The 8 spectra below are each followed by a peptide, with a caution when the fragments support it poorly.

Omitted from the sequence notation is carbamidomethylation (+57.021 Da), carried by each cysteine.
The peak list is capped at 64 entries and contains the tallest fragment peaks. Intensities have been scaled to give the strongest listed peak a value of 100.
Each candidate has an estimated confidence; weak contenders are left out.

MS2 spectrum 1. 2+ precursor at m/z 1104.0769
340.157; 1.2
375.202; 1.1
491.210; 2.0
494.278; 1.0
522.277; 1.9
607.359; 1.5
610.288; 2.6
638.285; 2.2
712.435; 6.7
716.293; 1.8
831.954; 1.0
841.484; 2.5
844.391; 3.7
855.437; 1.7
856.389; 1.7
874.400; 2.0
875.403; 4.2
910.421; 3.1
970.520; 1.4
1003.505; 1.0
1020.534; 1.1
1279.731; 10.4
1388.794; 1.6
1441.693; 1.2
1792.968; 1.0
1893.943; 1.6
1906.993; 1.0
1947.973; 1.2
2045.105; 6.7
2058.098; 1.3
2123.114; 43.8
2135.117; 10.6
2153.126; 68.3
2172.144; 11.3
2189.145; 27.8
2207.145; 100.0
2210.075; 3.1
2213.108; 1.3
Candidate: VFDEFK[Hex]PLVEEPQNLIK 0.40
What each peak is: 712.435 -> y6, 841.484 -> y7, 970.520 -> y8, 1279.731 -> y11, 491.210 -> b4, 638.285 -> b5, 1947.973 -> b15, 910.421 -> b6-H2O, 610.288 -> a5, 2207.145 -> precursor

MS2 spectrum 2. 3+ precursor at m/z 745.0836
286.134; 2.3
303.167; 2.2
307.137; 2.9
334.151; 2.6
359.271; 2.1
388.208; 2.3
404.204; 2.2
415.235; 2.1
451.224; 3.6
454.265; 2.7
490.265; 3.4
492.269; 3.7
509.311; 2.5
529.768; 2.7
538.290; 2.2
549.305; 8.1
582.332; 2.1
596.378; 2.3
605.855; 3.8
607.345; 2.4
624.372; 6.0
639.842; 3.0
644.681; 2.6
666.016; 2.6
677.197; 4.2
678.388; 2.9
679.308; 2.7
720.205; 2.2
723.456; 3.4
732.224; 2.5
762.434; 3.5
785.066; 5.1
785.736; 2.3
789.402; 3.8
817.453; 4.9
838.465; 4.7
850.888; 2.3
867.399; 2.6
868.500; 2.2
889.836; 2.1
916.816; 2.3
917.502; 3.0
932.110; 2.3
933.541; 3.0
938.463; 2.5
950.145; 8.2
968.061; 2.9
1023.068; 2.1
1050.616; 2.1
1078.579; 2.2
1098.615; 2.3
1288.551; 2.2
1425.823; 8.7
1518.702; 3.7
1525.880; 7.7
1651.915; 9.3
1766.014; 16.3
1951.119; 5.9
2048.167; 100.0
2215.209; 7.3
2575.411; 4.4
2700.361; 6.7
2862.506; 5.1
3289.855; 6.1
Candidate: unidentified

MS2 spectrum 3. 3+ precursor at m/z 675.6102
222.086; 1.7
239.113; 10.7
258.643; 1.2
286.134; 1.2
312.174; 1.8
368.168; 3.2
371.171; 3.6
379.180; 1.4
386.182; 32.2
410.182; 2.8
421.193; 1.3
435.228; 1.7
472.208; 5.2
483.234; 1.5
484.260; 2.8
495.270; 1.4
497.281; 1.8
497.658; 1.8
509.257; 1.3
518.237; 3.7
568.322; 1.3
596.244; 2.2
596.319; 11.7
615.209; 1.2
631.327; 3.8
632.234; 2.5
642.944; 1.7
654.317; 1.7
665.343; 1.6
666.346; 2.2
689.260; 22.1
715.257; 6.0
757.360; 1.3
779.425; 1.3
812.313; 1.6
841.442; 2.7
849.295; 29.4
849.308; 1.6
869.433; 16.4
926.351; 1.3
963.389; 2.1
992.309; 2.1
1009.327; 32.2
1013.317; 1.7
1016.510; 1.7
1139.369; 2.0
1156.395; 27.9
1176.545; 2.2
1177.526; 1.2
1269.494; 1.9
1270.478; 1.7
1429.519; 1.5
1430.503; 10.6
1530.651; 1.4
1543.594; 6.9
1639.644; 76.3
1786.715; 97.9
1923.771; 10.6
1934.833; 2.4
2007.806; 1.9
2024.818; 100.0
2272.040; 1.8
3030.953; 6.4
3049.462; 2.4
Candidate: THFPICIFCCGCCHR 0.99
Error: -0.4 ppm
Order not fixed by the main ion series: H14-R15
What each peak is: 312.174 -> y2, 472.208 -> y3, 632.234 -> y4, 689.260 -> y5, 849.295 -> y6, 1009.327 -> y7, 1156.395 -> y8, 1269.494 -> y9, 1429.519 -> y10, 715.257 -> y10++, 1639.644 -> y12, 1786.715 -> y13, 596.244 -> y13+++, 1923.771 -> y14, 239.113 -> b2, 386.182 -> b3, 483.234 -> b4, 596.319 -> b5, 869.433 -> b7, 435.228 -> b7++, 1016.510 -> b8, 1176.545 -> b9, 615.209 -> y4-NH3, 992.309 -> y7-NH3, 1139.369 -> y8-NH3, 368.168 -> b3-H2O, 568.322 -> a5, 841.442 -> a7, 2024.818 -> precursor, 421.193 -> int. CIF, 484.260 -> int. PICI, 495.270 -> int. HFPI, 631.327 -> int. PICIF

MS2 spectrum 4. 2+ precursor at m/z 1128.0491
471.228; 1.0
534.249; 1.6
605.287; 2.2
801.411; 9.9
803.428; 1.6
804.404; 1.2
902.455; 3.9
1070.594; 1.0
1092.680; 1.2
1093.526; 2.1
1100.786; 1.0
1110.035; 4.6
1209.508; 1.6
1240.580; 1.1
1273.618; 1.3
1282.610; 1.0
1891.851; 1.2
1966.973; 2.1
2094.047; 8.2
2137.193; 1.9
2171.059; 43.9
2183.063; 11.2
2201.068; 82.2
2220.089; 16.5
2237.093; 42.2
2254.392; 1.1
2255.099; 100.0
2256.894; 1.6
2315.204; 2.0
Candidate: AYK[Hex]SELEEQLTPVAEETR 0.30
What each peak is: 534.249 -> y4, 605.287 -> y5, 801.411 -> y7, 902.455 -> y8, 1240.580 -> b9, 2255.099 -> precursor

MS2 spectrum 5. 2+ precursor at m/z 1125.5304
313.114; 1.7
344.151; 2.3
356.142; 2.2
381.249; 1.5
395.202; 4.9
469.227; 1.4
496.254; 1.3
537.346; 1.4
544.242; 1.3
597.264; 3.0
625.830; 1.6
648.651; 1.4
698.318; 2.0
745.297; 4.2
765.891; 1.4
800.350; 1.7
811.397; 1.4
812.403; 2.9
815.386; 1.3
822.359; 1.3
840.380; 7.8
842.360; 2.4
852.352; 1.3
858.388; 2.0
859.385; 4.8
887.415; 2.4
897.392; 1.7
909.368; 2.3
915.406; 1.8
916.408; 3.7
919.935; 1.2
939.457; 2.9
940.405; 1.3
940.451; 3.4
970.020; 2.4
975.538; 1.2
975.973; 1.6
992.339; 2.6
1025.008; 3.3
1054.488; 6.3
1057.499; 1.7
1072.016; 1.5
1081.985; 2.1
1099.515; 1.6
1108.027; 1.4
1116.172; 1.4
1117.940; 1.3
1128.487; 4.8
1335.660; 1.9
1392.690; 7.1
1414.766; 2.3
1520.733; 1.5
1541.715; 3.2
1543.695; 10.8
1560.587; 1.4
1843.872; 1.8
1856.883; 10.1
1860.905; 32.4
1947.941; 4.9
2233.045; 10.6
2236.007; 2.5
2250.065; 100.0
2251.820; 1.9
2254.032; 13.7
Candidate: SNTSPEELGPLAN[Deamidated]QLTSDYGR 0.85; alternatively SNTSPEELGPLANQ[Deamidated]LTSDYGR 0.10
The fragments leave the site open.
Error: +0.6 ppm
Order not fixed by the main ion series: S1-N2, P5-E7, P10-A12, S17-D18, Y19-R21
What each peak is (first sequence): 395.202 -> y3, 597.264 -> y5, 698.318 -> y6, 811.397 -> y7, 939.457 -> y8, 1054.488 -> y9, 1335.660 -> y12, 1392.690 -> y13, 1860.905 -> y17, 1947.941 -> y18, 1025.008 -> y19++, 745.297 -> b7, 858.388 -> b8, 915.406 -> b9, 1843.872 -> y17-NH3, 840.380 -> b8-H2O, 897.392 -> b9-H2O, 887.415 -> a9, 2250.065 -> precursor, 381.249 -> int. LGPL, 469.227 -> int. PEEL

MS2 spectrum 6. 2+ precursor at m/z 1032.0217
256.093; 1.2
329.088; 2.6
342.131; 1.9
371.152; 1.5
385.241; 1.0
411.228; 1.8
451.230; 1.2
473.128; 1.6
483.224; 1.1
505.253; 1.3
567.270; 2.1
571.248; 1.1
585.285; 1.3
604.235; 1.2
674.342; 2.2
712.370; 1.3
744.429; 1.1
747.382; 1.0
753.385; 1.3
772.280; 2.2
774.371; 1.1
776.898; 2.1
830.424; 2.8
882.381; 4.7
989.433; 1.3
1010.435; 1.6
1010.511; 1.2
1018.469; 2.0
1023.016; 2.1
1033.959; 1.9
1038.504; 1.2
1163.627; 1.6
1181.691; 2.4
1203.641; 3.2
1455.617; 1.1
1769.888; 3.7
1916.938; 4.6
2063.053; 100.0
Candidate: ATSETLAADPTPAATIVHFK and a sodium ion in place of a proton (+21.982 Da), position not fixed by the fragments 0.40
What each peak is: 744.429 -> y6, 1181.691 -> y11, 674.342 -> b7, 882.381 -> b9, 1769.888 -> b18, 1916.938 -> b19, 371.152 -> b4-H2O, 585.285 -> b6-H2O, 1023.016 -> precursor-H2O++, 2063.053 -> precursor

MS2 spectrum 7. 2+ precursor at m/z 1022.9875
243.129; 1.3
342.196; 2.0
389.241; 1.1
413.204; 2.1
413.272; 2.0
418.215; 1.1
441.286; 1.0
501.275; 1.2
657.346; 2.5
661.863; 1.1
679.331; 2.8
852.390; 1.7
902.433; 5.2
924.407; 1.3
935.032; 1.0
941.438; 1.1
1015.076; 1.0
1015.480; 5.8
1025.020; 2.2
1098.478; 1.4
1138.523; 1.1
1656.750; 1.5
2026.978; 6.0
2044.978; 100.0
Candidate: EIVVTDYSDQNLQELEK and a sodium ion in place of a proton (+21.982 Da), position not fixed by the fragments 0.40
What each peak is: 389.241 -> y3, 501.275 -> y8++, 1138.523 -> y9, 852.390 -> y14++, 243.129 -> b2, 342.196 -> b3, 657.346 -> b6, 1656.750 -> b14, 2044.978 -> precursor

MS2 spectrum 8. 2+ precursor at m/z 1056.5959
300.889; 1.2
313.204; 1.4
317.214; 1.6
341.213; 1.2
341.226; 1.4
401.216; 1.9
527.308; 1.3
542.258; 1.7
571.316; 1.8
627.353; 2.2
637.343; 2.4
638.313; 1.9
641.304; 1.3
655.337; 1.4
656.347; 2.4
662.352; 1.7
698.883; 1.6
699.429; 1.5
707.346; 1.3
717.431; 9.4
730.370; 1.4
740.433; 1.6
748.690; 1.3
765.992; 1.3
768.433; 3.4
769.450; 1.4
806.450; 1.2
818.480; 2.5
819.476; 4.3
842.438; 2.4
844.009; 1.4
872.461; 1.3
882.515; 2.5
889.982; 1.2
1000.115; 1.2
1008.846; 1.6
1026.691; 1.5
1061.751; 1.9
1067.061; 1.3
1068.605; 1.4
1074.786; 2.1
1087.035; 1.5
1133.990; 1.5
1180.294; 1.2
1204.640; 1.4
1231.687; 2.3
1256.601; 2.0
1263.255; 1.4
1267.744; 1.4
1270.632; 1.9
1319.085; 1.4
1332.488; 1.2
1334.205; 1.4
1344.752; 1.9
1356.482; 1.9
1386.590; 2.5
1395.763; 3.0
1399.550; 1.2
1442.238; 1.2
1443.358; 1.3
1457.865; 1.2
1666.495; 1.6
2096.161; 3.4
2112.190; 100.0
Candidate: N[Deamidated]ALQNIILYHLTPGVFIGK 0.40; alternatively NALQN[Deamidated]IILYHLTPGVFIGK 0.25; alternatively NALQ[Deamidated]NIILYHLTPGVFIGK 0.25
The fragments leave the site open.
What each peak is (first sequence): 317.214 -> y3, 717.431 -> y7, 818.480 -> y8, 1068.605 -> y10, 1231.687 -> y11, 1344.752 -> y12, 1457.865 -> y13, 542.258 -> b5, 655.337 -> b6, 768.433 -> b7, 1395.763 -> b12, 637.343 -> b6-H2O, 638.313 -> b6-NH3, 889.982 -> b16-NH3++, 740.433 -> a7, 2112.190 -> precursor

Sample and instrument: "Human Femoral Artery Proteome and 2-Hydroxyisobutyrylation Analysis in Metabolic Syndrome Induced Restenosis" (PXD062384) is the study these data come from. The sample derives from Homo sapiens. The peptides come from proteins digested with trypsin. Instrument = timsTOF Pro. Fragments with a clear isotope pattern were recalculated as singly charged ions.